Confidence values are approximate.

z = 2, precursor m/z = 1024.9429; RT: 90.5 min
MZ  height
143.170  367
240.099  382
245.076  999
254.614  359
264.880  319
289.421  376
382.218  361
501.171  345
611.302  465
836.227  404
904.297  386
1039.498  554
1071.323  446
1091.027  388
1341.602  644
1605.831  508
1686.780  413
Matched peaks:
245.08  b2
611.30  y5
1039.50  y9
1341.60  y12
Possible identities:
1. DEFTNTC(+57.02)AADAEIETAYK (confidence 60%)
Observed mass: 2047.871 Da

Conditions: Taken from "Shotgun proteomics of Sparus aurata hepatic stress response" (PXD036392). Sampled organism(s): Sparus aurata. Recorded for this sample: material: liver; trial: net handling; time: 45 days. Protein cleavage by trypsin. Measurements were performed with Q Exactive as the instrument.